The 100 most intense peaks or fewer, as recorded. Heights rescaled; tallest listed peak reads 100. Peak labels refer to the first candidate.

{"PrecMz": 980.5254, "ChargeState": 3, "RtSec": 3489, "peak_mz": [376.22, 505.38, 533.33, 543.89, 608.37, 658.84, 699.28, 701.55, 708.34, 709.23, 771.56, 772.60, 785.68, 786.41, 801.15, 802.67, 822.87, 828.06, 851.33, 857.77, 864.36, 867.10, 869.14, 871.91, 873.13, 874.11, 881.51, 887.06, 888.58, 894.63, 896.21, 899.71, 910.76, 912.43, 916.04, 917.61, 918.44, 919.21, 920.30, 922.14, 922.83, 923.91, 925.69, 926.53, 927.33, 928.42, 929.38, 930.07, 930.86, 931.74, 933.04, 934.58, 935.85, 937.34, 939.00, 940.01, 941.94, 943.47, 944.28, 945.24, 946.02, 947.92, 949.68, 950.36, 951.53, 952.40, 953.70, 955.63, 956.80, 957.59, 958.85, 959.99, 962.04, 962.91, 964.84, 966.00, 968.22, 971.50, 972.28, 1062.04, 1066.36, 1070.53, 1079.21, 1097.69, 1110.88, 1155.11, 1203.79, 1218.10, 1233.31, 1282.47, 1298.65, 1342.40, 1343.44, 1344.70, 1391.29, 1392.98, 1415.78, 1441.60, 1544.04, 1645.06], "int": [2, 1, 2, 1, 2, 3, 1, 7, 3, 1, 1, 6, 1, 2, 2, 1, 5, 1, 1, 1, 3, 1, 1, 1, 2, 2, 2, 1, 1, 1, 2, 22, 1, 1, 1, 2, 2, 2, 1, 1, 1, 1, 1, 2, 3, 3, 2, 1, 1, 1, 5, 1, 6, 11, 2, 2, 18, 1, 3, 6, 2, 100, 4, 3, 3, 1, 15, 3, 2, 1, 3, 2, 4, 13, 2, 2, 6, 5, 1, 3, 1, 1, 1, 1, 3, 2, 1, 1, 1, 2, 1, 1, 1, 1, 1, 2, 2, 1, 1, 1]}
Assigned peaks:
658.84 b8++
701.55 y4
708.34 b9++
772.60 b10++
822.87 b11++
881.51 y6-H2O
899.71 y6
927.33 y14++
937.34 b13++
947.92 precursor-H3PO4+++
1155.11 y17-H3PO4++
Match: [TMT6plex]-SSEPVK[TMT6plex]ETVQTTQS[Phospho]PTPVEK[TMT6plex], probability 80%; else [TMT6plex]-SSEPVK[TMT6plex]ETVQTT[Phospho]QSPTPVEK[TMT6plex], probability 15%
Protein: SR-related and CTD-associated factor 8 (SCAF8, Q9UPN6)
Organism: Homo sapiens
Measured neutral mass: 2938.554 Da

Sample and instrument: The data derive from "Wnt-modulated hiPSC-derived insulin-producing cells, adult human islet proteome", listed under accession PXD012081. Organism(s): Homo sapiens. The sample: run type: fraction series; material: hiPSC-derived pancreatic endocrine cells and adult pancreatic islets (mixed in TMT pool); extract: basic pH reversed-phase peptide fraction. Digestion protease: trypsin. The instrument was Orbitrap Fusion, and the fragmentation method was CID. Fragment m/z values are accurate only to about 0.5.